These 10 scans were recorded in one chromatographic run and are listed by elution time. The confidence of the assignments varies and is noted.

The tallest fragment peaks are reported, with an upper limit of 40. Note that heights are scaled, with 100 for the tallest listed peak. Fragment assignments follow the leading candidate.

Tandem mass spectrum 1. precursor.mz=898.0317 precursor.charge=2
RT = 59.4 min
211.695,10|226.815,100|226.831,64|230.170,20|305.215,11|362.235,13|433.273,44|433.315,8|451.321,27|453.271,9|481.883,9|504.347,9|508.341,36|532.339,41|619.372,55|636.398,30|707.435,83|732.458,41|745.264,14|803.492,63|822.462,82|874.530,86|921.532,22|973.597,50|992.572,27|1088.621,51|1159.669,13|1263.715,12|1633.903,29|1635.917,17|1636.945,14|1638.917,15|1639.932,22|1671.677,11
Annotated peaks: 451.321 y1 +K[TMTpro], 508.341 y2 +G, 636.398 y3 +Q, 707.435 y4 +A, 822.462 y5 +N[Deamidated], 921.532 y6 +V, 992.572 y7 +A, 1263.715 y10 +SLA, 362.235 b1 +[TMTpro]-G, 433.273 b2 +A, 532.339 b3 +V, 619.372 b4 +S, 732.458 b5 +L, 803.492 b6 +A, 874.530 b7 +A, 973.597 b8 +V, 1088.621 b9 +N[Deamidated], 1159.669 b10 +A, 504.347 a3, 305.215 tag ion
Leading candidate: [TMTpro]-GAVSLAAVN[Deamidated]AQGK[TMTpro] (very strong, 99%)
Cleavages seen: 12 of 12
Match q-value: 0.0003
From protein: FecR protein domain-containing protein (Bd2642, Q6MJX4)

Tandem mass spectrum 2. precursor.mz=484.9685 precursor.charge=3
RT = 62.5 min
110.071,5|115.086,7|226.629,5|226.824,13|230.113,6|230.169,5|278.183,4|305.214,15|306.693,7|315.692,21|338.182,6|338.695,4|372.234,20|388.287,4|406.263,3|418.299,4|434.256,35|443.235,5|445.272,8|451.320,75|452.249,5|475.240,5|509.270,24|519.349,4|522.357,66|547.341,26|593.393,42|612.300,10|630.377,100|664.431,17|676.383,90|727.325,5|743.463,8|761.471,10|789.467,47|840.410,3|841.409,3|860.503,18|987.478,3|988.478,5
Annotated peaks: 451.320 y1 +K[TMTpro], 522.357 y2 +A, 593.393 y3 +A, 664.431 y4 +A, 434.256 b1 +[TMTpro]-E, 547.341 b2 +I, 676.383 b3 +T[Formyl], 789.467 b4 +I, 860.503 b5 +A, 445.272 y6-NH3++, 406.263 a1, 519.349 a2, 761.471 a4, 305.214 tag ion
Leading candidate: [TMTpro]-EIT[Formyl]IAAAK[TMTpro] (strong, 90%)
Cleavages seen: 7 of 7
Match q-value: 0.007

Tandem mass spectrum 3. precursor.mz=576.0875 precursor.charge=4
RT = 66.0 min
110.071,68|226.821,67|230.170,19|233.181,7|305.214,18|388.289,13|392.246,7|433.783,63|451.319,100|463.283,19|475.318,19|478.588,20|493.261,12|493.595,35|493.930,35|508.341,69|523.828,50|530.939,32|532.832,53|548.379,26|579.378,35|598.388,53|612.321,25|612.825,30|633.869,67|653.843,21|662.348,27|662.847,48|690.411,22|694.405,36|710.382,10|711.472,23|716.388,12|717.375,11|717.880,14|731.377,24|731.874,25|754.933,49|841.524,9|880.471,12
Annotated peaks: 451.319 y1 +K[TMTpro], 508.341 y2 +G, 579.378 y3 +A, 694.405 y4 +D, 433.783 b2++ +[TMTpro]-EK[TMTpro], 532.832 b4++ +PT, 633.869 b5++ +W[Oxidation], 690.411 b6++ +L, 754.933 b7++ +E, 523.828 b4-H2O++, 305.214 tag ion
Leading candidate: [TMTpro]-EK[TMTpro]PTW[Oxidation]LEVDAGK[TMTpro] (moderate, 75%) or none of these (very weak, 25%)

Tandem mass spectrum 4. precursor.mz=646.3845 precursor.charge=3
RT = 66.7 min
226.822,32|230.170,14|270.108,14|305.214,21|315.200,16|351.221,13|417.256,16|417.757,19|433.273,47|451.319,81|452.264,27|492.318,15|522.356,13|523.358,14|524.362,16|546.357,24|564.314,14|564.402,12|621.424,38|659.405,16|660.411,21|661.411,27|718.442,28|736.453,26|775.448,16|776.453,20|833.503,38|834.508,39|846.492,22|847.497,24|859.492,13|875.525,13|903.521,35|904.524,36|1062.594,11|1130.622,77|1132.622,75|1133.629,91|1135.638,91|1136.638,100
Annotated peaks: 451.319 y1 +K[TMTpro], 564.402 y2 +L, 621.424 y3 +G, 736.453 y4 +D, 833.503 y5 +P, 417.256 y5++, 433.273 b1 +[TMTpro]-Q, 546.357 b2 +L, 718.442 b4 +TA, 846.492 b5 +Q, 903.521 b6 +G, 875.525 a6, 270.108 PDG internal, 305.214 tag ion, 417.757 y5++ M+1, 834.508 y5 M+1, 847.497 b5 M+1, 904.524 b6 M+1
Leading candidate: [TMTpro]-QLTAQGLSPDGLK[TMTpro] via the M+1 peak (very strong, 99%)
Cleavages seen: 10 of 12
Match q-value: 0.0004
From protein: Penicillin-binding protein 1B (mrcB, Q6MI27)

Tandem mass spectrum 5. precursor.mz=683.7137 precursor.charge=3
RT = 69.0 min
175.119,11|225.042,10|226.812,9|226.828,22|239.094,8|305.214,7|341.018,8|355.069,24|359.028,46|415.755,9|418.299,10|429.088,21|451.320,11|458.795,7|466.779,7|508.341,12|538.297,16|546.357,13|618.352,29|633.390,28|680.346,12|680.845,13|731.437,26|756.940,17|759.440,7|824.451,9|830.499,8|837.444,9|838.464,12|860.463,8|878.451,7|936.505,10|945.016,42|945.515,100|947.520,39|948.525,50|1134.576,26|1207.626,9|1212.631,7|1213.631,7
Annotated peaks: 175.119 y1 +R, 618.352 b4, 731.437 b5 +L, 830.499 b6 +V, 305.214 tag ion
Leading candidate: [TMTpro]-QGGALVTS[Formyl]TAATVTGINR (very weak, 10%) or [TMTpro]-QGGALVTSTAAT[Formyl]VTGINR (very weak, 10%) or [TMTpro]-QGGALVTSTAATVT[Formyl]GINR (very weak, 10%) or [TMTpro]-QGGALVTST[Formyl]AATVTGINR (very weak, 5%) or none of these (moderate, 65%)

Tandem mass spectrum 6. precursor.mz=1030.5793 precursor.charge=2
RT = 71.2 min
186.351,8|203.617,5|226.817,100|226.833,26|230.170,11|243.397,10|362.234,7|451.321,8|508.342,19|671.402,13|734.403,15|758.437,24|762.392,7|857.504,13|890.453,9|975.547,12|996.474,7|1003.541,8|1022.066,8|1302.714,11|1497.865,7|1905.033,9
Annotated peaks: 451.321 y1 +K[TMTpro], 508.342 y2 +G, 671.402 y3 +Y, 758.437 y4 +S, 857.504 y5 +V, 362.234 b1 +[TMTpro]-G, 762.392 b5, 890.453 b6 +Q, 1003.541 b7 +I, 1302.714 b10 +SIV, 734.403 y11-NH3++, 975.547 a7, 1022.066 precursor-NH3++
Leading candidate: [TMTpro]-GVS[Formyl]ADQISIVSYGK[TMTpro] (moderate, 75%) or [TMTpro]-GVSADQIS[Formyl]IVSYGK[TMTpro] (very weak, 10%) or none of these (very weak, 15%)

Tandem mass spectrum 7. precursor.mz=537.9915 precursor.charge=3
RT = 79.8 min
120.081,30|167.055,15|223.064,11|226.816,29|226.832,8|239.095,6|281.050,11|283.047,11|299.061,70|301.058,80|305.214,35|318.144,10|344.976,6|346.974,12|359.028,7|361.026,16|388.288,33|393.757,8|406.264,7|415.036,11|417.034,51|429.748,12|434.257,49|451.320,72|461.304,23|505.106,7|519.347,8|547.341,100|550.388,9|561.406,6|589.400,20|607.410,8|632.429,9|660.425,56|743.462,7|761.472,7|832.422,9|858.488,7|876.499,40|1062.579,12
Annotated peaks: 451.320 y1 +K[TMTpro], 550.388 y2 +V, 607.410 y3 +G, 434.257 b1 +[TMTpro]-E, 547.341 b2 +L, 660.425 b3 +I, 761.472 b4 +T, 858.488 b5 +D[Dehydrated], 1062.579 b7 +FG, 589.400 y3-H2O, 743.462 b4-H2O, 406.264 a1, 519.347 a2, 632.429 a3, 120.081 imm(F), 305.214 tag ion
Leading candidate: [TMTpro]-ELITD[Dehydrated]FGVK[TMTpro] (weak, 55%) or none of these (weak, 45%)

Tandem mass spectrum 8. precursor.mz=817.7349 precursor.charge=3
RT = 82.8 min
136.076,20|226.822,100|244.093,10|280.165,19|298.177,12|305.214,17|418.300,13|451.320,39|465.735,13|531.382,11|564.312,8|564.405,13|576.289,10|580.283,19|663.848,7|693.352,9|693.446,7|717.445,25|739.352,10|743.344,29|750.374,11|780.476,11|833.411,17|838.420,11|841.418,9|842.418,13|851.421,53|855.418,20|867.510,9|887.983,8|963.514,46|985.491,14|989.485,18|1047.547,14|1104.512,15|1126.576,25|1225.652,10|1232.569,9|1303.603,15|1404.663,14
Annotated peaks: 580.283 y4, 743.344 y5 +Y, 842.418 y6 +V, 989.485 y7 +F, 1104.512 y8 +D, 1232.569 y9 +Q, 1303.603 y10 +A, 1404.663 y11 +T, 693.352 b3 +[TMTpro]-WSD, 750.374 b4 +G, 851.421 b5 +T, 1047.547 b7 +PV, 833.411 b5-H2O, 280.165 TPV-H2O internal, 298.177 TPV internal, 136.076 imm(Y), 305.214 tag ion
Leading candidate: [TMTpro]-WSDGTPVTAQDFVYSW[Trp->Kynurenin]QR (moderate, 80%) or none of these (very weak, 20%)

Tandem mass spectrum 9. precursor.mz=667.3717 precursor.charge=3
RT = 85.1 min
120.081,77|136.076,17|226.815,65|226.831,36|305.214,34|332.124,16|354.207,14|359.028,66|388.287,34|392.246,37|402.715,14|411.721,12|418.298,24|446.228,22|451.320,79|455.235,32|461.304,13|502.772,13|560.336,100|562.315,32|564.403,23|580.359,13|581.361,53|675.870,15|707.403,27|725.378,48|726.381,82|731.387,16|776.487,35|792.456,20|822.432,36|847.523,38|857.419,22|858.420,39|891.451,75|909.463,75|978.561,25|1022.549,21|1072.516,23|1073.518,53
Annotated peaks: 451.320 y1 +K[TMTpro], 564.403 y2 +L, 776.487 y4 +ET[Dehydrated], 847.523 y5 +A, 978.561 y6 +M, 392.246 b1 +[TMTpro]-S, 560.336 b3 +PA, 707.403 b4 +F, 822.432 b5 +D, 909.463 b6 +S, 1022.549 b7 +I, 891.451 b6-H2O, 461.304 a2, 120.081 imm(F), 305.214 tag ion
Leading candidate: [TMTpro]-SPAFDSIMAET[Dehydrated]LK[TMTpro] (weak, 55%) or [TMTpro]-SPAFDSIMAE[Dehydrated]TLK[TMTpro] (very weak, 35%)

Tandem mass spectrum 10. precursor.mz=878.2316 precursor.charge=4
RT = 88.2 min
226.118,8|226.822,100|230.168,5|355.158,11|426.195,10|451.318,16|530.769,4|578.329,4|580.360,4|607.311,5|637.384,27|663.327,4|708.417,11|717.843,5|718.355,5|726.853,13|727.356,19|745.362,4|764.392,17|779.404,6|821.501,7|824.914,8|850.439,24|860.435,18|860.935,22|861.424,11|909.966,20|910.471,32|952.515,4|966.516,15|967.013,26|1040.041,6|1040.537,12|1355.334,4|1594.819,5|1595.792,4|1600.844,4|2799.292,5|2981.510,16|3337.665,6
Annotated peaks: 451.318 y1 +K[TMTpro], 580.360 y2 +E, 637.384 y3 +G, 708.417 y4 +A, 821.501 y5 +L, 530.769 b6++, 726.853 b9++ +YTQ, 824.914 b11++ +PV, 860.435 b12++ +A, 909.966 b13++ +V, 966.516 b14++ +I, 1040.041 b15++ +F, 717.843 b9-H2O++, 355.158 PQE internal, 426.195 PQEA internal, 727.356 b9++ M+1, 860.935 b12++ M+1, 910.471 b13++ M+1, 967.013 b14++ M+1, 1040.537 b15++ M+1
Leading candidate: [TMTpro]-EVFDHQYTQPVAVIFPQEAALLAGEK[TMTpro] via the M+1 peak (strong, 90%)
Cleavages seen: 12 of 25
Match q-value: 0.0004
From protein: Bdellovibrio beta-sandwich domain-containing protein (Bd1859, Q6MLZ4)

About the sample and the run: Enzymatic digestion was performed using trypsin. Spectra were acquired on Orbitrap Fusion Lumos.